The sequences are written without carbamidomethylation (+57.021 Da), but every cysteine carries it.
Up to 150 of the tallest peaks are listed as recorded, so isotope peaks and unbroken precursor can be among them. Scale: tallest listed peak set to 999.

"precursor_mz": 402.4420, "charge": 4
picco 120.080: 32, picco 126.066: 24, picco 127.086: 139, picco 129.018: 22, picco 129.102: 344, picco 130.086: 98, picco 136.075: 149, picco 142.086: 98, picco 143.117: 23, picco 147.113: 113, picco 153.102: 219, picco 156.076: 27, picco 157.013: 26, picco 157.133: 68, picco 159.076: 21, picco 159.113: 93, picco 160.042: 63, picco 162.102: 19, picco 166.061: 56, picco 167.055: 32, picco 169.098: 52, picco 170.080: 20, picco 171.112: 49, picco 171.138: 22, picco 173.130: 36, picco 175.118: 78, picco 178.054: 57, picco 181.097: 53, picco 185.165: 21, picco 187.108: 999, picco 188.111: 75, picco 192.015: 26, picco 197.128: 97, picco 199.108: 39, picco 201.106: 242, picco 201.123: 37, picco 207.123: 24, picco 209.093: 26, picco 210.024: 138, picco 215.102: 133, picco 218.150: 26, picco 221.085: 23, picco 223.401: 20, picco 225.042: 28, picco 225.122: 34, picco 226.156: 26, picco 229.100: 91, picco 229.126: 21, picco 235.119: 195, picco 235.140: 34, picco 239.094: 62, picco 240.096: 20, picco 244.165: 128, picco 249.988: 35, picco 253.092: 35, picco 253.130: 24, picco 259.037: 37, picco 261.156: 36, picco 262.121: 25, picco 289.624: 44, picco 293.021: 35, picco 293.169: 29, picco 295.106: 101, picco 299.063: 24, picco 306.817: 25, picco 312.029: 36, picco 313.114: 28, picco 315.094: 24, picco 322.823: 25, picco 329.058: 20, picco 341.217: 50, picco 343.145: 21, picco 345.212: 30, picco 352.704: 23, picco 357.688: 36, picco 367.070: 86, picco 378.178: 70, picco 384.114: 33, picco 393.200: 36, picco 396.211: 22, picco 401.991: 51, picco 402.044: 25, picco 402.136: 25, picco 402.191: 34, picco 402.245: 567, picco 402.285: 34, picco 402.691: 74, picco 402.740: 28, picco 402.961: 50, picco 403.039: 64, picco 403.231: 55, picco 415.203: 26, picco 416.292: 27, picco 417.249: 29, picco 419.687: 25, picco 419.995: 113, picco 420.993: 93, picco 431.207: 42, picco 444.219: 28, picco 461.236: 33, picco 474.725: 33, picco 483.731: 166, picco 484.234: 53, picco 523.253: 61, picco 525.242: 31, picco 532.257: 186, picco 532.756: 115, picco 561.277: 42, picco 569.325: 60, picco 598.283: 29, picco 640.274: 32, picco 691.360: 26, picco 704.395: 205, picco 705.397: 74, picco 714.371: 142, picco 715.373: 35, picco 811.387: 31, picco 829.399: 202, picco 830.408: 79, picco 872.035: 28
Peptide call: DVTPMPHN[Deamidated]GCRPPK (prob. 99%)
Error: -0.2 ppm; Share of listed intensity explained: 36%; Protein match: Small ribosomal subunit protein uS11c (rps11, P56802); Location: 121-134; Taxon: Arabidopsis thaliana; Stretches of unproven order: D1-V2, P4-M5, G9-R11
Interpreted peaks: y1+ 147.113; y2+ 244.165; y3+ 341.217; y3++ 171.112; y6+ 714.371; y6++ 357.688; y7+ 829.399; y7++ 415.203; y8++ 483.731; y8+++ 322.823; y9++ 532.257; y11+++ 431.207; b2+ 215.102; y1-H2O+ 129.102; y1-NH3+ 130.086; y2-H2O+ 226.156; a2+ 187.108; a2+ isotope 188.111; y8++ isotope 484.234; y9++ isotope 532.756; y6+ isotope 715.373; y7+ isotope 830.408

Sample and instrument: Material from Arabidopsis thaliana was analysed. Digestion protease: trypsin. MS instrument: Q Exactive.